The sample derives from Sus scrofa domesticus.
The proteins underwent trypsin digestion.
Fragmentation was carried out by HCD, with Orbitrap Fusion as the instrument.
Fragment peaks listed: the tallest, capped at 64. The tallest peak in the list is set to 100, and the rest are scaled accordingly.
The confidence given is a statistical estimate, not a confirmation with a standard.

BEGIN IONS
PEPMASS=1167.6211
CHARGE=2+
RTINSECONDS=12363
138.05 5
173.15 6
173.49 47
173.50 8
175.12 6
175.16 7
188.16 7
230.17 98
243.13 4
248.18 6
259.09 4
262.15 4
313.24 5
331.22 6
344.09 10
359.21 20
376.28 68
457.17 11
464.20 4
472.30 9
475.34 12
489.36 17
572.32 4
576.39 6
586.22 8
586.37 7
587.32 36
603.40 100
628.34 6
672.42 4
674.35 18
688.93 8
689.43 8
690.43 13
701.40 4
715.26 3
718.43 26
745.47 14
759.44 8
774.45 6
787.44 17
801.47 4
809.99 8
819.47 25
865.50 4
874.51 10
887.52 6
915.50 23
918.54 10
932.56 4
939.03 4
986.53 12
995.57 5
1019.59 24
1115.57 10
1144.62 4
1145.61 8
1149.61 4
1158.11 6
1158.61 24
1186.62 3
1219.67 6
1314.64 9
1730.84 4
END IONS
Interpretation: [+229.1629]-ELDSLQAEAESLENTVK[+229.1629]
How sure: firm
Other contenders: none
Precursor error: -3.9 ppm
Intensity explained: 51%
Precursor neutral mass: 2333.228 Da
Order not fixed by the main ion series: none
Annotation:
- y1, 376.28
- y2, 475.34
- y3, 576.39
- y4, 690.43
- y5, 819.47
- y6, 932.56
- y7, 1019.59
- y9, 1219.67
- b1, 359.21
- b2, 472.30
- b3, 587.32
- b4, 674.35
- b5, 787.44
- b6, 915.50
- b7, 986.53
- b8, 1115.57
- b9, 1186.62
- y4-H2O, 672.42
- y5-H2O, 801.47
- a1, 331.22
- a5, 759.44
- prec-H2O²⁺, 1158.61
- cleaved tag, 230.17